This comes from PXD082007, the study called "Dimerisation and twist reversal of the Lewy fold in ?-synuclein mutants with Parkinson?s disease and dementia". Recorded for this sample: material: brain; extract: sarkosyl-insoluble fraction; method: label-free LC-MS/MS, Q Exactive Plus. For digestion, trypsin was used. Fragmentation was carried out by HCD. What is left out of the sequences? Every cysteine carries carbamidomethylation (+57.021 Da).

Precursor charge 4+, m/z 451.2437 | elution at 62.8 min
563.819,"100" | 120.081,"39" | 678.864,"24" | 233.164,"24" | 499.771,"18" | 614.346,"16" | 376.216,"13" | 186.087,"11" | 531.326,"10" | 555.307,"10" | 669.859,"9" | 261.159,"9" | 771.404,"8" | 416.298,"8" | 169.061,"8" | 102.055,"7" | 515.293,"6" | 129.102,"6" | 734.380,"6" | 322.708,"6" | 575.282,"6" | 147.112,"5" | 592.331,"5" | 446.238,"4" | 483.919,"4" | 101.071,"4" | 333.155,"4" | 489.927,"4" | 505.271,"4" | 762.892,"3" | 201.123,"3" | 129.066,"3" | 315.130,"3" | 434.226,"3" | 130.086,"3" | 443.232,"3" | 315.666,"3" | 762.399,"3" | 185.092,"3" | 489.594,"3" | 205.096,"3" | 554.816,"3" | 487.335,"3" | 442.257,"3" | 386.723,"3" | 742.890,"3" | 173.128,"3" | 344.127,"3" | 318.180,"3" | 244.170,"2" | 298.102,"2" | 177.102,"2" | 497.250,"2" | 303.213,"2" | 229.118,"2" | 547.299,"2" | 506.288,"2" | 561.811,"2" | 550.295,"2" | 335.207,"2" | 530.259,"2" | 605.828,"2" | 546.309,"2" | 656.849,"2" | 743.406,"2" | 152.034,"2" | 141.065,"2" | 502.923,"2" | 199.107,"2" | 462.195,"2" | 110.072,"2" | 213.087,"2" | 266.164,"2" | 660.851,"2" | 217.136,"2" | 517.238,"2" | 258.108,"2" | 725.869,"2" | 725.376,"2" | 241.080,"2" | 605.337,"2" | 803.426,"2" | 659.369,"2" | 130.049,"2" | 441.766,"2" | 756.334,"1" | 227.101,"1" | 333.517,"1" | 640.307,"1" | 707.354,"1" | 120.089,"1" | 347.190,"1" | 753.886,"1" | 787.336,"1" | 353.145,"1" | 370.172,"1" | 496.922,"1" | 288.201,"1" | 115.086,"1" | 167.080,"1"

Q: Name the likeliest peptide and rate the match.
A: LFGQETPEQREARIK (confidence 99%)

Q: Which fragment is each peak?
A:
- 101.071: imm. Q
- 102.055: imm. E
- 120.081: imm. F
- 129.102: y1-H2O
- 130.086: y1-NH3
- 147.112: y1
- 177.102: int FG-CO
- 186.087: int GQ
- 199.107: int TP
- 205.096: int FG
- 227.101: int PE
- 233.164: a2
- 244.170: y4^2
- 258.108: int QE
- 261.159: b2
- 315.130: int GQE
- 318.180: b3
- 333.155: int FGQ
- 376.216: y9^3
- 416.298: y3
- 441.766: y7-H2O^2
- 442.257: y7-NH3^2
- 446.238: b4
- 462.195: int FGQE
- 487.335: y4
- 506.288: y8-H2O^2
- 515.293: y8^2
- 554.816: y9-H2O^2
- 555.307: y9-NH3^2
- 563.819: y9^2
- 575.282: b5
- 605.337: y10-H2O^2
- 605.828: y10-NH3^2
- 614.346: y10^2
- 640.307: int PEQRE
- 669.859: y11-H2O^2
- 678.864: y11^2
- 734.380: y12-NH3^2
- 742.890: y12^2
- 762.399: y13-H2O^2
- 771.404: y13^2